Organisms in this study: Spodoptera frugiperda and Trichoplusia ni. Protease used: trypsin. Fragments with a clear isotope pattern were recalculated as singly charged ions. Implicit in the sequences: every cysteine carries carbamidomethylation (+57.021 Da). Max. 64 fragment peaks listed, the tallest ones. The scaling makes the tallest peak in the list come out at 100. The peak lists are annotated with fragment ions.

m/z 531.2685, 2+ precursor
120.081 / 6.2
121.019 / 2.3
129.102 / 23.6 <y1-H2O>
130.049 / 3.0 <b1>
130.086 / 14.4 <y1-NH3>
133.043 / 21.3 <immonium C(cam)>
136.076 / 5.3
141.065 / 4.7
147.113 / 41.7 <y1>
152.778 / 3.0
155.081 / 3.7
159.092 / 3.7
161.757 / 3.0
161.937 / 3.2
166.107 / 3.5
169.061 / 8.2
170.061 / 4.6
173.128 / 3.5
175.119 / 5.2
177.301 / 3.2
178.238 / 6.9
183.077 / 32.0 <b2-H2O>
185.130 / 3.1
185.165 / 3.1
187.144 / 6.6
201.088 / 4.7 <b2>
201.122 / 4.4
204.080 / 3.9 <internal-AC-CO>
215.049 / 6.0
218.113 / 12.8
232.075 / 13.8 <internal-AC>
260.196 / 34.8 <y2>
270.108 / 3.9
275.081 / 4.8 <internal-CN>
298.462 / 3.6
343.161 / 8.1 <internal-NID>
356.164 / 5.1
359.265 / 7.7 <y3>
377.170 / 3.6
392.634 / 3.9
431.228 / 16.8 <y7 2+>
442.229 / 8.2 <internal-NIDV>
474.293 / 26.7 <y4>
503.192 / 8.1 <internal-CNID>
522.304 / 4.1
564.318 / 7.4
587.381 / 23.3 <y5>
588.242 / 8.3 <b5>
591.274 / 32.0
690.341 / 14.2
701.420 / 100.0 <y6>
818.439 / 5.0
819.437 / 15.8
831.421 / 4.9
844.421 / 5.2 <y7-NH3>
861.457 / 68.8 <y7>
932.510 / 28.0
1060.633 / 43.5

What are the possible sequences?
[+42.0106]-SACNIDVIK
Assignment confidence: 99%
Other candidates: none close